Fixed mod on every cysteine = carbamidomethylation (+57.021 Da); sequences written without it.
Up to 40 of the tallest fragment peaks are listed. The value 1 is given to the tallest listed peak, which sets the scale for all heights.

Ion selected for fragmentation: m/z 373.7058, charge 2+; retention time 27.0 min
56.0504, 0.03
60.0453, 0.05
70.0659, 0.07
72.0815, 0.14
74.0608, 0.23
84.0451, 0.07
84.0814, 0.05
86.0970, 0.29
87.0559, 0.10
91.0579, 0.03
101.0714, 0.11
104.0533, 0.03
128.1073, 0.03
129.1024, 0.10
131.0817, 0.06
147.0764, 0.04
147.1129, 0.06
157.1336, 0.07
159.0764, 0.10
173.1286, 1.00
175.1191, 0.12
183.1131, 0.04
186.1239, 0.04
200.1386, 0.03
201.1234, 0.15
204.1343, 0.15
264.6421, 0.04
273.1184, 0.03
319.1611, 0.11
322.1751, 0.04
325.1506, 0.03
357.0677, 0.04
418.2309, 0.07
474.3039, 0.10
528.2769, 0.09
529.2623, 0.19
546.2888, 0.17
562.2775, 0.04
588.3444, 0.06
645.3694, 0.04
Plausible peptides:
#1 SIQVDGK (confidence 0.98)
Mods: none
Monoisotopic mass: 745.3970 Da
Precursor error: +0.0 ppm
Intensity explained: 69%
Bond coverage: 5 of 6
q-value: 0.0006
Neutral mass: 745.397 Da
Stretches of unproven order: S1-I2
What each peak is: 147.1129: y1; 204.1343: y2; 319.1611: y3; 418.2309: y4; 546.2888: y5; 201.1234: b2; 129.1024: y1-H2O; 186.1239: y2-H2O; 528.2769: y5-H2O; 529.2623: y5-NH3; 264.6421: y5-H2O²⁺; 183.1131: b2-H2O; 60.0453: a1; 173.1286: a2; 72.0815: imm(V); 84.0451: imm(Q-NH3); 84.0814: imm(K-NH3); 86.0970: imm(L/I); 101.0714: imm(Q)

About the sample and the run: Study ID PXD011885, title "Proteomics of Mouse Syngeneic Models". The sample material stems from Mus musculus. The sample: strain: EMT6; tumor type: breast cancer; extract: membrane-enriched fraction. Digestion was done with trypsin. These are HCD spectra acquired on Q Exactive.